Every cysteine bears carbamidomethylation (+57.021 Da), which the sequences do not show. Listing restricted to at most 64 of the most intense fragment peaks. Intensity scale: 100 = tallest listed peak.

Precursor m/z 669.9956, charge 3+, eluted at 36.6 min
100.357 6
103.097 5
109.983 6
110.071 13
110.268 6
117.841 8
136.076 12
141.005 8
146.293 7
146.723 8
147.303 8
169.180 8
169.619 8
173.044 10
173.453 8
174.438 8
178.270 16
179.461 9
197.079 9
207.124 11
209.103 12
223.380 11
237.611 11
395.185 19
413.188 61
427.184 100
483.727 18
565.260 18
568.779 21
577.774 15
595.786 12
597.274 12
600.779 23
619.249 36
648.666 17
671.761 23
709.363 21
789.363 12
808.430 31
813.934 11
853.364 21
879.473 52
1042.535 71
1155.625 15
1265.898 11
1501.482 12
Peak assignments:
ion	m/z
y6	709.363
y7	808.430
y8	879.473
y9	1042.535
y10	1155.625
b5	619.249
b7	853.364
b7^2	427.184
b8^2	483.727
b9^2	565.260
b10^2	600.779
b7-CH4SO	789.363
parent-CH4SO^3	648.666
imm(H)	110.071
imm(Y)	136.076
Likeliest peptide: REDM[Oxidation]APHIYAVAQTAYR
Reliability: highly likely, 90%
Modifications: oxidation on M4; Molecular formula: C87H134N26O27S; Mass error: +0.9 ppm; Bonds covered: 6 of 16; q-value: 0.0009; Taxon: Homo sapiens; Neutral mass: 2006.965 Da; Residues the ladder does not order: R1-A5, P6-H7, A12-R17

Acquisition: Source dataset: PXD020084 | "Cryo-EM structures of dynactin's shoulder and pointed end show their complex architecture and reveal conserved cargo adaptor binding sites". Biological source: Homo sapiens. Conditions of this sample: run type: fraction series; material: purified dynactin complex from brain; treatment: BS3 crosslinking; dose: 1.5 mM BS3; time: 2 hours crosslinking at 4 °C; extract: strong cation exchange crosslink enrichment; fraction: SCX fractions 22-23. For digestion, trypsin was used. Instrument for these spectra: Orbitrap Fusion Lumos.